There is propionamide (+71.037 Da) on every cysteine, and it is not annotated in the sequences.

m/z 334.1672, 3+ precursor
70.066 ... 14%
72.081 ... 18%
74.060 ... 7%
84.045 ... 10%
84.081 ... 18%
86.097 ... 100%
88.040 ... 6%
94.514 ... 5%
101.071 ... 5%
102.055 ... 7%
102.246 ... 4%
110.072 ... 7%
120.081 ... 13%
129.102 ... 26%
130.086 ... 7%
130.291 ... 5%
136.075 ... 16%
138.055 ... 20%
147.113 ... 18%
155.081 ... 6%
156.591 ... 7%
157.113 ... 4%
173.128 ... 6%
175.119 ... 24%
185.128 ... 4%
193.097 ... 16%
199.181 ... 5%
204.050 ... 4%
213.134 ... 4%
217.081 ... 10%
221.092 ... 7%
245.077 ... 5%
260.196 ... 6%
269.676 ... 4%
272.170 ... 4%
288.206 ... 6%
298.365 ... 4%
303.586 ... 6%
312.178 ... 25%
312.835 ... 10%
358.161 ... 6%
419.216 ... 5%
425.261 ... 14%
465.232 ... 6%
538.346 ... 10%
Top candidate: AM[Oxidation]DELLHR
ID confidence: firm
Runners-up: n/a
Mass error: -1.0 ppm
Share of listed intensity explained: 48%
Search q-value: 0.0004
Source protein: Malonyl-CoA decarboxylase, mitochondrial (MLYCD, A5PJC5)
Species: Bos taurus
Observed mass: 999.480 Da
Order not shown by the fragments: M2-E4
Fragment matches:
70.066 ... 14% <?>
72.081 ... 18% <?>
74.060 ... 7% <?>
84.045 ... 10% <immonium E-H2O>
84.081 ... 18% <?>
86.097 ... 100% <immonium L/I>
88.040 ... 6% <immonium D>
94.514 ... 5% <?>
101.071 ... 5% <?>
102.055 ... 7% <immonium E>
102.246 ... 4% <?>
110.072 ... 7% <immonium H>
120.081 ... 13% <?>
129.102 ... 26% <?>
130.086 ... 7% <?>
130.291 ... 5% <?>
136.075 ... 16% <?>
138.055 ... 20% <?>
147.113 ... 18% <?>
155.081 ... 6% <b2-CH4SO>
156.591 ... 7% <y2++>
157.113 ... 4% <?>
173.128 ... 6% <?>
175.119 ... 24% <y1>
185.128 ... 4% <?>
193.097 ... 16% <?>
199.181 ... 5% <?>
204.050 ... 4% <?>
213.134 ... 4% <y3++>
217.081 ... 10% <?>
221.092 ... 7% <?>
245.077 ... 5% <?>
260.196 ... 6% <?>
269.676 ... 4% <y4++>
272.170 ... 4% <?>
288.206 ... 6% <?>
298.365 ... 4% <?>
303.586 ... 6% <?>
312.178 ... 25% <y2>
312.835 ... 10% <precursor-CH4SO+++>
358.161 ... 6% <int. DEL>
419.216 ... 5% <?>
425.261 ... 14% <y3>
465.232 ... 6% <y7++>
538.346 ... 10% <y4>

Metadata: Taxonomy: Bos taurus. Experimental condition: strain: German Holstein; material: kidney cortex and medulla; medium: total mixed ration, 15% crude protein. Protease: trypsin. Instrument: Q Exactive HF.